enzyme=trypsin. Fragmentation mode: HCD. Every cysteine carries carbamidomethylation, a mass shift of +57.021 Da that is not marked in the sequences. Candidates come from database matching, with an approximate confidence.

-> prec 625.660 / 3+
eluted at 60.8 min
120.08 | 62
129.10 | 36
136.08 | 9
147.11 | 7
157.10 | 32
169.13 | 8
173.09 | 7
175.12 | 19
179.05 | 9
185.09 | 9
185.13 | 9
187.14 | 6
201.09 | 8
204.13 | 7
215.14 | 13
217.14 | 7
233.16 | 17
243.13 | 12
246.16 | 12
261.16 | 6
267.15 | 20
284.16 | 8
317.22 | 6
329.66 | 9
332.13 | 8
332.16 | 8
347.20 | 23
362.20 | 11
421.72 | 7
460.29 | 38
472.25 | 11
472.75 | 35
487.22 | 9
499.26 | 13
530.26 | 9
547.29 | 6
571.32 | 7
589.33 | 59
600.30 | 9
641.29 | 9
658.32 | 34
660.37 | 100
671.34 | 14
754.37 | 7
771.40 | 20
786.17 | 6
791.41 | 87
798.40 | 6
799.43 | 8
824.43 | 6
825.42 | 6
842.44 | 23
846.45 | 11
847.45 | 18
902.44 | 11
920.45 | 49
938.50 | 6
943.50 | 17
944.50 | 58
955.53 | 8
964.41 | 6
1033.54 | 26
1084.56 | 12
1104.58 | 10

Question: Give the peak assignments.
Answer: 175.12 = y1 +R; 246.16 = y2 +A; 347.20 = y3 +T; 460.29 = y4 +L; 589.33 = y5 +E; 660.37 = y6 +A; 791.41 = y7 +M; 920.45 = y8 +E; 1033.54 = y9 +L; 530.26 = b4; 658.32 = b5 +Q; 329.66 = b5(2+); 771.40 = b6 +L; 842.44 = b7 +A; 421.72 = b7(2+); 1084.56 = b9 +LE; 571.32 = y5-H2O; 902.44 = y8-H2O; 641.29 = b5-NH3; 754.37 = b6-NH3; 825.42 = b7-NH3; 938.50 = b8-NH3; 173.09 = int TA; 185.13 = int LA; 187.14 = int LT-CO; 201.09 = int AE; 215.14 = int LT; 243.13 = int LE; 332.13 = int EMA; 487.22 = int TQEQ

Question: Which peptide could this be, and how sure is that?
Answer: (+43.01)-KTQEQLALEMAELTAR
Confidence: 0.99
Competing matches: -

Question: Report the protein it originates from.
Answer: Moesin (MSN, P26038), residues 412 to 427.

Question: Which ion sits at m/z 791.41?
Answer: Ion y7 is the peak at m/z 791.41: the last 7 residues (MAELTAR), charge 1+.